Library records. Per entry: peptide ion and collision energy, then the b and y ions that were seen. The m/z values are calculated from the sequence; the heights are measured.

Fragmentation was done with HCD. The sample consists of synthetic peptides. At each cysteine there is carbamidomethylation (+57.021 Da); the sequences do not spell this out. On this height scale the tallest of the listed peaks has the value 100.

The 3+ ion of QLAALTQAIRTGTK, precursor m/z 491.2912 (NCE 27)
147.1128 5 y1
242.1499 7 b2
248.1605 2 y2
281.6690 2 y5 2+
305.1819 1 y3
313.1870 3 b3
338.2110 2 y6 2+
373.7296 4 y7 2+
406.2296 4 y4
437.7589 12 y8 2+
488.2827 79 y9 2+
544.8248 81 y10 2+
562.3307 8 y5
580.3433 62 y11 2+
598.3559 1 b6
615.8619 100 y12 2+
663.3804 5 b13 2+
672.4039 10 y13 2+
675.4148 8 y6
746.4519 17 y7
874.5105 9 y8
975.5582 7 y9

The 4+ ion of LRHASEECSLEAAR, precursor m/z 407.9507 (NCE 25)
159.1002 1 y3 2+
175.1190 11 y1
246.1561 9 y2
270.1924 2 b2
280.1635 2 y5 2+
283.1639 2 b5 2+
317.1932 37 y3
347.6852 7 b6 2+
403.6949 2 y7 2+
407.2514 2 b3
412.2065 31 b7 2+
446.2358 100 y4
478.2885 4 b4
492.2218 28 b8 2+
535.7378 26 b9 2+
559.3198 10 y5
565.3205 2 b5
592.2798 3 b10 2+
646.3519 3 y6
694.3631 4 b6
823.4057 7 b7

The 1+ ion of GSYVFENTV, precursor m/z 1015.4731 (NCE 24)
308.1241 22 b3
407.1925 43 b4
554.2609 48 b5
609.2878 43 y5
683.3035 57 b6
708.3563 15 y6
797.3464 47 b7
898.3941 100 b8

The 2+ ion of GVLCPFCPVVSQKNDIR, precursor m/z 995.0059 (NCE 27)
157.0972 4 b2
175.1190 6 y1
270.1812 16 b3
288.2030 29 y2
403.2299 4 y3
430.2119 10 b4
517.2729 6 y4
578.3276 5 y10 2+
658.3430 9 y11 2+
674.3331 7 b6
780.4036 100 y13 2+
834.3637 15 b7
860.4189 41 y14 2+
916.9609 32 y15 2+
959.5269 11 y8
1129.5533 5 b10
1155.6481 55 y10
1315.6787 19 y11
1462.7471 8 y12
1559.7999 68 y13
1701.8087 11 b15
1719.8306 10 y14

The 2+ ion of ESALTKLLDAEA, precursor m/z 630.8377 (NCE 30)
217.0819 10 b2
219.0975 33 y2
288.1190 81 b3
290.1347 14 y3
401.2031 19 b4
405.1616 14 y4
486.2740 14 b9 2+
502.2508 24 b5
521.7926 19 b10 2+
743.4298 62 b7
856.5139 62 b8
860.4724 71 y8
971.5408 100 b9
973.5565 19 y9
1042.5779 86 b10

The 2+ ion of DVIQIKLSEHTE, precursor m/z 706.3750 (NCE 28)
148.0604 15 y1
215.1026 90 b2
249.1081 42 y2
328.1867 62 b3
386.1670 34 y3
456.2453 70 b4
515.2096 10 y4
542.7853 33 y9 2+
569.3293 29 b5
582.3246 55 b10 2+
599.3273 97 y10 2+
602.2416 35 y5
632.8484 60 b11 2+
648.8615 15 y11 2+
715.3257 44 y6
810.5084 24 b7
843.4207 100 y7
897.5404 10 b8
956.5048 71 y8
1026.5830 22 b9
1084.5634 47 y9
1163.6418 21 b10
1197.6473 20 y10

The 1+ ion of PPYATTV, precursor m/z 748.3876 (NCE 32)
195.1128 18 b2
219.1339 8 y2
320.1816 6 y3
358.1761 64 b3
391.2187 3 y4
429.2133 100 b4
530.2609 57 b5
631.3086 31 b6
651.3348 53 y6

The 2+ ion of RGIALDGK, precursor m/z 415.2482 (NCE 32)
147.1128 47 y1
204.1343 98 y2
319.1612 31 y3
327.2139 5 b3
398.2510 37 b4
503.2824 2 y5
511.3351 43 b5
626.3621 100 b6
673.3879 3 y7
683.3835 32 b7

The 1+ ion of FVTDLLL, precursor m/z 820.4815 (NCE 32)
245.1860 12 y2
247.1441 98 b2
348.1918 23 b3
463.2187 100 b4
576.3028 55 b5
689.3868 13 b6

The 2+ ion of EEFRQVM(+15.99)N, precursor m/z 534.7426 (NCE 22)
133.0608 69 y1
259.0925 19 b2
280.0962 100 y2
379.1646 12 y3
395.1981 6 b6 2+
405.7000 3 y6 2+
468.7158 31 b7 2+
507.2232 5 y4
562.2620 6 b4
663.3243 17 y5
690.3206 10 b5
789.3890 52 b6
810.3927 35 y6
936.4244 49 b7